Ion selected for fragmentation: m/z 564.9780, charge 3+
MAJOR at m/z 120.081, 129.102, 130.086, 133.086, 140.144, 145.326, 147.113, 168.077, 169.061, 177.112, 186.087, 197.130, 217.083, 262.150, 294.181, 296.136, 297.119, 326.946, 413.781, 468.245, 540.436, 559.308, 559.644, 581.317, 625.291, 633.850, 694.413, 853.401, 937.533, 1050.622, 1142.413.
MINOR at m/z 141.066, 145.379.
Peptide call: QGQLSELDKLLSSFK [near certain, 99%]
Modifications: none; Calculated mass: 1691.9094 Da; Intensity explained: 59%; Bond coverage: 8 of 14; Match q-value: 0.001
Peak identities: 120.081 imm. F | 129.102 y1-H2O | 130.086 y1-NH3 | 147.113 y1 | 168.077 b2-H2O | 169.061 b2-NH3 | 186.087 b2 | 217.083 internal-SE | 294.181 y2 | 296.136 b3-H2O | 297.119 b3-NH3 | 468.245 y4 | 625.291 b6-H2O | 633.850 y11²⁺ | 694.413 y6 | 853.401 b8-H2O | 937.533 y8 | 1050.622 y9

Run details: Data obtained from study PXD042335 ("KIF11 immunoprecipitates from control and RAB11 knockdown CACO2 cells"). Taxonomy: Homo sapiens. Conditions of this sample: strain: Caco2; material: cell lysate immunoprecipitate; genotype: RAB11 knockdown; treatment: anti-KIF11 immunoprecipitation. Digestion: trypsin. Fragmentation: HCD; instrument: Q Exactive HF.